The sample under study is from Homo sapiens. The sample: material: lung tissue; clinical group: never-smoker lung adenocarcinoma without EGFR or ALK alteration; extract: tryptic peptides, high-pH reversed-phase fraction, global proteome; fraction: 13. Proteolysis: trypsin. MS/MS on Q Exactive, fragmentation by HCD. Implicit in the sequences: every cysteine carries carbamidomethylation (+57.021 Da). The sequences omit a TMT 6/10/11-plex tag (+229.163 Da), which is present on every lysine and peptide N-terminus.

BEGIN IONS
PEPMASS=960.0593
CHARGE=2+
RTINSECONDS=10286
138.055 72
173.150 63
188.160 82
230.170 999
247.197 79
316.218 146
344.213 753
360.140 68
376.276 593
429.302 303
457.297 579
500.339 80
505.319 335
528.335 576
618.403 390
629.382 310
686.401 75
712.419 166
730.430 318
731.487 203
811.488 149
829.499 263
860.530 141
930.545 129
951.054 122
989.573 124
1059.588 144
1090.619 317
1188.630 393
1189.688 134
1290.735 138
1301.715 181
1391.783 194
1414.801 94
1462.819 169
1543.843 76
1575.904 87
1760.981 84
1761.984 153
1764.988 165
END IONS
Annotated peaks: tag ion (230.17), b1 (344.21), y1 (376.28), b2 (457.30), b3 (528.34), b9 (1188.63), y3 (618.40), y2 (505.32), b5 (730.43), y7 (1090.62), b4 (629.38), a2 (429.30), b6 (829.50), y4 (731.49), y10 (1391.78), b10 (1301.72), y11 (1462.82), b5-H2O (712.42), b6-H2O (811.49), a1 (316.22), b8 (1059.59), y5 (860.53), y9 (1290.74), y8 (1189.69), b7 (930.55), y6 (989.57), precursor-H2O^2 (951.05), b11 (1414.80), y12 (1575.90), a3 (500.34), b12 (1543.84), TEE internal (360.14)
Plausible peptides:
1) NLATTVTEEILEK: 0.99
Modifications: only the fixed ones
Formula: C79[13C]8H149N17[15N]2O28
Calculated mass: 1918.1029 Da
Precursor mass error: +0.6 ppm
Explained intensity: 92%
Cleavages seen: 12 of 12